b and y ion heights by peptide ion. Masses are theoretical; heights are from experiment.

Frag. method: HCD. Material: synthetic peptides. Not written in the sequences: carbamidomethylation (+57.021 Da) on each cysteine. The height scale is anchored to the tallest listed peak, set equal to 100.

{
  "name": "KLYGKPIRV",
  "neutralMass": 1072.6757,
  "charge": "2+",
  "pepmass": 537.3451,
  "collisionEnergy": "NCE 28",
  "mz_array": [242.186, 335.224, 405.250, 416.756, 462.271, 473.298, 478.806, 484.324, 590.366, 612.419, 669.441, 832.504, 945.588],
  "intensity_array": [13, 2, 10, 38, 3, 31, 7, 41, 15, 7, 38, 100, 36],
  "label": ["b2", "y6²⁺", "b3", "y7²⁺", "b4", "y8²⁺", "b8²⁺", "y4", "b5", "y5", "y6", "y7", "y8"]
}

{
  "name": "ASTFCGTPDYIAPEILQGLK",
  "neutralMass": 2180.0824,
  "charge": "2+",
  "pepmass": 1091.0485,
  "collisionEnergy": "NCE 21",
  "mz_array": [147.113, 260.197, 317.218, 407.193, 445.277, 558.361, 567.223, 624.245, 671.445, 725.292, 728.906, 779.430, 800.488, 887.956, 897.540, 937.372, 961.490, 968.578, 1012.014, 1081.662, 1100.435, 1213.519, 1244.725, 1284.557, 1359.752, 1456.805, 1510.652, 1557.852, 1614.874, 1623.736, 1736.820, 1774.904, 1864.879],
  "intensity_array": [4, 2, 10, 4, 9, 12, 9, 4, 3, 44, 2, 2, 1, 13, 54, 5, 10, 59, 4, 17, 8, 23, 5, 18, 3, 100, 1, 4, 14, 3, 2, 4, 1],
  "label": ["y1", "y2", "y3", "b4", "y4", "y5", "b5", "b6", "y6", "b7", "y13²⁺", "y14²⁺", "y7", "y16²⁺", "y8", "b9", "y17²⁺", "y9", "y18²⁺", "y10", "b10", "b11", "y11", "b12", "y12", "y13", "b14", "y14", "y15", "b15", "b16", "y16", "b17"]
}

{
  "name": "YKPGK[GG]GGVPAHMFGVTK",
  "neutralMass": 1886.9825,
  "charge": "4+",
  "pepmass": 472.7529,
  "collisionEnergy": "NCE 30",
  "mz_array": [147.113, 248.160, 292.166, 329.841, 344.692, 347.229, 373.203, 402.884, 404.250, 410.213, 445.731, 446.240, 481.591, 494.258, 499.775, 532.949, 535.293, 543.792, 551.319, 572.303, 575.647, 600.813, 603.823, 682.359, 721.882, 750.393, 771.388, 798.919, 802.421, 819.418, 890.455, 901.489, 987.508, 1200.619],
  "intensity_array": [21, 19, 29, 2, 2, 1, 1, 1, 8, 40, 5, 3, 4, 68, 2, 100, 3, 2, 25, 2, 27, 20, 2, 35, 4, 7, 5, 4, 2, 14, 9, 2, 18, 2],
  "label": ["y1", "y2", "b2", "y9³⁺", "b5²⁺", "y3", "b6²⁺", "b11³⁺", "y4", "y7²⁺", "y8²⁺", "b4", "y13³⁺", "y9²⁺", "b9²⁺", "y15³⁺", "b10²⁺", "y10²⁺", "y5", "y11²⁺", "y16³⁺", "y12²⁺", "b11²⁺", "y6", "y13²⁺", "y14²⁺", "b14²⁺", "y15²⁺", "b7", "y7", "y8", "b8", "y9", "y12"]
}